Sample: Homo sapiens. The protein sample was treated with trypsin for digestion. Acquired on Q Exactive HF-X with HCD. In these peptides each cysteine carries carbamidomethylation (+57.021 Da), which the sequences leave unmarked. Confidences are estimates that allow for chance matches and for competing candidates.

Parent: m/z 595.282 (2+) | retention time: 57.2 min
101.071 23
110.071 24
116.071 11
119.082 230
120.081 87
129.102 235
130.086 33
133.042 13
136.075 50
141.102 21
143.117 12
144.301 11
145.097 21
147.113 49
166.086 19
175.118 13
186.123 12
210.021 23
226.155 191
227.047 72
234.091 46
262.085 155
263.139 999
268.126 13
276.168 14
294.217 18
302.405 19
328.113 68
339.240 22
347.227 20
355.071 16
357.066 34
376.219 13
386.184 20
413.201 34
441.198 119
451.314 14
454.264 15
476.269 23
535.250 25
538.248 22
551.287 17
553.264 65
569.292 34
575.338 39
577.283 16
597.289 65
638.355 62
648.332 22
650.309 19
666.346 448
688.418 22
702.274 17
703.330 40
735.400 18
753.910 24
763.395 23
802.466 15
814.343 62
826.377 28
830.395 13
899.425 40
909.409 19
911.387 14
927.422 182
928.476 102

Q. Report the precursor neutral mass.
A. 1188.549 Da, which is the difference m/z − 1.00728 multiplied by 2.

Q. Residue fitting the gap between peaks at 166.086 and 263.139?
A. A difference of 97.053 is observed; it matches proline (P), residue mass 97.053.

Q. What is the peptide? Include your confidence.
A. TCPKPDDLPF (very high, 98%)

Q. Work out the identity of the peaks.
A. 120.081: immonium F; 133.042: immonium C(cam); 166.086: y1; 226.155: internal PK; 234.091: a2; 262.085: b2; 263.139: y2; 328.113: internal PDD; 376.219: y3; 386.184: internal CPK; 441.198: internal PDDL; 538.248: internal PDDLP; 553.264: internal PKPDD; 666.346: internal PKPDDL; 703.330: y6; 814.343: b7; 899.425: a8; 909.409: b8-18; 927.422: b8; 928.476: y8

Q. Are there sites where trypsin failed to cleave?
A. Missed sites: 0.